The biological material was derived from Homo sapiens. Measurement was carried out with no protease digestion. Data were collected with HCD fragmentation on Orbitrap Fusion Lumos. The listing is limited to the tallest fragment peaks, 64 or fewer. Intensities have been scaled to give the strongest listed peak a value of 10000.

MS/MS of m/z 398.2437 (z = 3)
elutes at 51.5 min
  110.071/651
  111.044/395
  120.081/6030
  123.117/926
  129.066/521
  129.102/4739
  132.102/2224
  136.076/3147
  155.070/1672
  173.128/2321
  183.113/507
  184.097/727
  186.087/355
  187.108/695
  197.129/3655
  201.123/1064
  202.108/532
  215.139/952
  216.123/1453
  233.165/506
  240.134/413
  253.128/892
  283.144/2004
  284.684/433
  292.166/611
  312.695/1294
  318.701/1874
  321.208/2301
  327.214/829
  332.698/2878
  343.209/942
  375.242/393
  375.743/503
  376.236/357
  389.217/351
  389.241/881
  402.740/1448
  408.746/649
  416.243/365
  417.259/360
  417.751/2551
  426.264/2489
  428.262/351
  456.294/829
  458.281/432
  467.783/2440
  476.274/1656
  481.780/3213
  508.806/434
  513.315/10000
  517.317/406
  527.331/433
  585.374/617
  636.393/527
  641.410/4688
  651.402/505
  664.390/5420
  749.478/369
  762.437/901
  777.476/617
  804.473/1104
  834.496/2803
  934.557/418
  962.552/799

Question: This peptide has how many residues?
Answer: Peptide length = 11 residues.

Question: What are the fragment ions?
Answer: 132.10 [y1]; 201.12 [b2]; 428.26 [b4]; 527.33 [b5]; 664.39 [b6]; 332.70 [b6++]; 777.48 [b7]; 389.24 [b7++]; 834.50 [b8]; 417.75 [b8++]; 962.55 [b9]; 481.78 [b9++]; 183.11 [b2-H2O]; 408.75 [b8-H2O++]; 173.13 [a2]; 636.39 [a6]; 749.48 [a7]; 934.56 [a9]; 327.21 [internal VAR]; 110.07 [immonium H]

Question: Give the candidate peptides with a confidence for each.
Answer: TVARVHIGQVI
Assignment confidence: 0.99
Runners-up: -

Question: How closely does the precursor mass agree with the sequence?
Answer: Error in ppm: +0.4 (calculated m/z 398.2435).

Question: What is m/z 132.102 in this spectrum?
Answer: m/z 132.102: y1, the last residue (I), charge 1+.